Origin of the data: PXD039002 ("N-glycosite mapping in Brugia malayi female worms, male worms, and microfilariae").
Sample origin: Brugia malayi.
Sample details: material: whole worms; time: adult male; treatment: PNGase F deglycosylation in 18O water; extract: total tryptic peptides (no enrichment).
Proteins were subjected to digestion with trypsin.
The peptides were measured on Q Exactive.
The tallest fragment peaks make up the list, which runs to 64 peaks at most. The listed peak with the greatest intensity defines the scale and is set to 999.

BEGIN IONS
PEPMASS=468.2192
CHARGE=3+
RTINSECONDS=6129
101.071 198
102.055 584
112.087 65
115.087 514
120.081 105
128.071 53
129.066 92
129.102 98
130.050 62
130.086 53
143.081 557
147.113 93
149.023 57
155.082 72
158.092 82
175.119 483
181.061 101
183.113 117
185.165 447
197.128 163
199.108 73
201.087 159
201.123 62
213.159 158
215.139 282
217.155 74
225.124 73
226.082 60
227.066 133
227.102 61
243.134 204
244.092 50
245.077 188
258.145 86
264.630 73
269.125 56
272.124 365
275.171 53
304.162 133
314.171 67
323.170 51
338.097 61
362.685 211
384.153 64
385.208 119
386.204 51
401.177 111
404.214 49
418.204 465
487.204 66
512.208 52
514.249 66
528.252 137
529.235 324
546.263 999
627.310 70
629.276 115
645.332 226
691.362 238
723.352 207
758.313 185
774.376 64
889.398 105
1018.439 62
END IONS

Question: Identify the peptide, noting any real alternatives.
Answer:
1) AAELEDEVQNER, 99%

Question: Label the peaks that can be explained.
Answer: 546.263 -> y4, 102.055 -> Imm-E, 143.081 -> b2, 115.087 -> a2, 175.119 -> y1, 418.204 -> y3, 272.124 -> b3, 529.235 -> y4-NH3, 215.139 -> internal EL-CO, 645.332 -> y5, 243.134 -> internal EL, 101.071 -> Imm-Q, 245.077 -> internal ED, 758.313 -> b7, 201.087 -> internal AE, 528.252 -> y4-H2O, 304.162 -> y2, 227.066 -> internal ED-H2O, 385.208 -> b4, 629.276 -> b6, 401.177 -> y3-NH3, 889.398 -> y7, 158.092 -> y1-NH3, 264.630 -> y4-H2O^2, 225.124 -> internal EL-H2O, 314.171 -> internal AEL, 487.204 -> internal ELED, 514.249 -> b5, 112.087 -> Imm-R-NH3, 774.376 -> y6, 1018.439 -> y8, 226.082 -> internal NE-H2O, 323.170 -> y5^2, 244.092 -> internal NE

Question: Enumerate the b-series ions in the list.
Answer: b2, b3, b4, b5, b6 and b7.